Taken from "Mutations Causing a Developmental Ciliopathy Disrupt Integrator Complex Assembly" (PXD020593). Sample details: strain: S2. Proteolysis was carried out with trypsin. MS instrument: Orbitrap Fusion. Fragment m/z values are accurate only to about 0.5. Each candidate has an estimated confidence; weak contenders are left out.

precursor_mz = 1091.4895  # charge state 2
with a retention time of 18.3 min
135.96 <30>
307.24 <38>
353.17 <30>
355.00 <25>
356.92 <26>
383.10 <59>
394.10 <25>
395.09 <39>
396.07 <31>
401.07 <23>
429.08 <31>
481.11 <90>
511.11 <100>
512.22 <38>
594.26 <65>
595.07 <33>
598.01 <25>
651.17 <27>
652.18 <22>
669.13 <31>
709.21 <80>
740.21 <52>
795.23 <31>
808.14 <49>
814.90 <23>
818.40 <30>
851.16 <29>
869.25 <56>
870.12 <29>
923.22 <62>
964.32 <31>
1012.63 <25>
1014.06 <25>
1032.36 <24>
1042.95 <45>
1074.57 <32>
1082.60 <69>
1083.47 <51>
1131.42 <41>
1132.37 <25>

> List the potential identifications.
GTSHQSAAEYVQDVDLSSC[Carbamidomethyl]K, probability 99%

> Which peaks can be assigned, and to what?
Imm-Y = 135.96 | y2 = 307.24 | a4 = 355.00 | b4 = 383.10 | y3 = 394.10 | y4 = 481.11 | b5 = 511.11 | b5 iso1 = 512.22 | y5 = 594.26 | y5 iso1 = 595.07 | b6 = 598.01 | b7-H2O = 651.17 | b7 = 669.13 | y6 = 709.21 | b8 = 740.21 | y7 = 808.14 | b9-H2O or b16²⁺ = 851.16 | b9 = 869.25 | b9 iso1 = 870.12 | y8 = 923.22 | y18²⁺ = 1012.63 | b10 = 1032.36 | p-H2O²⁺ = 1082.60 | b11 = 1131.42 | b11 iso1 = 1132.37